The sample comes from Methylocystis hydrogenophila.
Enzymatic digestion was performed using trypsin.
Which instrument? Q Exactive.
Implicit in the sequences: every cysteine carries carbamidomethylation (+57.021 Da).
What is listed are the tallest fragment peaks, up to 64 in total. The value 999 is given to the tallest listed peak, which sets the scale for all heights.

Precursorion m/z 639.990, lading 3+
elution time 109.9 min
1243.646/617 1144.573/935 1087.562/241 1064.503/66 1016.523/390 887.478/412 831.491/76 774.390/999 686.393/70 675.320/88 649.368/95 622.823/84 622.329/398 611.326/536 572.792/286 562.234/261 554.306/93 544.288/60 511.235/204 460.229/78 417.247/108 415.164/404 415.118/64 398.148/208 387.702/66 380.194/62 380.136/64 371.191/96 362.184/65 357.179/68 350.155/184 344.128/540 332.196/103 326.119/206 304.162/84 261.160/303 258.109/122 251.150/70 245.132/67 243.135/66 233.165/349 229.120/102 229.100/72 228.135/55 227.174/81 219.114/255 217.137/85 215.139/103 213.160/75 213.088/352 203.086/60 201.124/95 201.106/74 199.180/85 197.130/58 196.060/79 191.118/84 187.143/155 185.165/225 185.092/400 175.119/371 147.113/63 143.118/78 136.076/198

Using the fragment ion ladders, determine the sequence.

The precursor m/z of 639.990 at charge 3+ translates to a neutral mass of 1916.948 Da.

y ladder as read from the C-terminus, with water plus a proton (19.018) as the base:
y1 175.119: +156.101 = R
y2 304.162: +129.043 = E
y3 417.247: +113.085 = L/I
y4 554.306: +137.059 = H
y5 611.326: +57.020 = G
y7 887.478: +276.152 = a gap that fits L/I + Y (order open)
y8 1016.523: +129.045 = E
y9 1087.562: +71.039 = A
y? 1243.646: +156.084 = a gap that fits R, or G + V (order open)
How far from the last y ion to MH+? 674.31 = a gap, left open

The b series is read from the N-terminus and starts from a proton (1.007):
b2 213.088: +212.081 = a gap that fits D + P (order open)
b3 344.128: +131.040 = M
b4 415.164: +71.036 = A
b5 562.234: +147.070 = F
b6 675.320: +113.086 = L/I
b7 774.390: +99.070 = V
b? 1144.573: +370.183 = a gap, left open

From b 774.390, y 1087.562 and the neutral mass: 57.01 = G
From b 1144.573, y 887.478 and the neutral mass: 113.09 = L/I
From b 1144.573, y 611.326 and the neutral mass: 163.06 = Y

That gives <gap 212.081>MAFLVGAELYGHLER; these steps do not settle the rest. Each L may be isoleucine.

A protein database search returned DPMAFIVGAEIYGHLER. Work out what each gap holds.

DP weighs 212.080, for the gap of 212.081.
Total: 1916.945 Da calculated, 1916.948 Da from the precursor.

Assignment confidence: firm, 99%
What each peak is: 136.076 = immonium Y, 175.119 = y1, 185.092 = a2, 185.165 = int. IV-28, 191.118 = int. AF-28, 201.106 = int. PM-28, 203.086 = int. MA, 213.088 = b2, 213.160 = int. IV, 215.139 = int. EI-28, 219.114 = int. AF, 228.135 = int. VGA, 229.100 = int. PM, 233.165 = int. FI-28, 243.135 = int. EI, 251.150 = int. HL, 258.109 = int. GAE, 261.160 = int. FI, 304.162 = y2, 326.119 = b3-18, 332.196 = int. AFI, 344.128 = b3, 350.155 = int. MAF, 357.179 = int. VGAE, 362.184 = int. HLE-18, 371.191 = int. GAEI, 380.194 = int. HLE, 387.702 = y6^2, 415.164 = b4, 417.247 = y3, 544.288 = y9^2, 554.306 = y4, 562.234 = b5, 572.792 = y10^2, 611.326 = y5, 622.329 = y11^2, 675.320 = b6, 774.390 = b7, 887.478 = y7, 1016.523 = y8, 1087.562 = y9, 1144.573 = b11, 1243.646 = y11